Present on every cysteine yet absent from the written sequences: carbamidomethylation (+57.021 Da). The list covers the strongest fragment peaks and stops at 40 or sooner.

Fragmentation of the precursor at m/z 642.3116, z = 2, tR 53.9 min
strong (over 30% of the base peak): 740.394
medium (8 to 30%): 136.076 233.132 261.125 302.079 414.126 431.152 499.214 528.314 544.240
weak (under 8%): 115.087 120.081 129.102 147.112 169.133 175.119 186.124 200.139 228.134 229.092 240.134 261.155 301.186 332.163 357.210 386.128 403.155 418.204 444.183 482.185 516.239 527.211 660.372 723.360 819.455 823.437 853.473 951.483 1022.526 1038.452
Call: DSNNIPDLNGPK (confidence 90%)
Calculated mass: 1282.6153 Da
Matched intensity: 60%
Bonds covered: 5 of 11
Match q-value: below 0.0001
Labelled peaks: 129.102 is y1-H2O | 147.112 is y1 | 200.139 is int(NI-CO) | 228.134 is int(NI) | 229.092 is int(NN) | 301.186 is y3 | 403.155 is a4 | 414.126 is b4-NH3 | 431.152 is b4 | 516.239 is a5 | 527.211 is b5-NH3 | 528.314 is y5 | 544.240 is b5 | 723.360 is y7-NH3 | 740.394 is y7 | 853.473 is y8
Probable co-eluting peptide: M(+15.99)IAQYGIASANK (2+), giving 261.125 is b2 | 261.155 is y2 | 332.163 is b3 | 660.372 is y7 | 951.483 is y9 | 1022.526 is y10

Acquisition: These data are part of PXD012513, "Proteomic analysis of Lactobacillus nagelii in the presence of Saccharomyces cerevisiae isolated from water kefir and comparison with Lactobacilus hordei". Label-free proteomics of water kefir lactic acid bacteria (Lactobacillus nagelii and Lactobacillus hordei) grown alone or in co-culture with Saccharomyces cerevisiae, to predict metabolic exchange between bacteria and yeast. Cultures were grown in water kefir medium for 10 h in triplicate; this dataset holds a single-culture L. hordei run. Conditions of this sample: organism: Liquorilactobacillus hordei; strain: TMW 1.1822; material: whole culture cells; treatment: none (single culture); time: 10 hour; medium: water kefir medium. Digestion protease: trypsin. For these measurements the instrument was Q Exactive HF and fragmentation was done by HCD.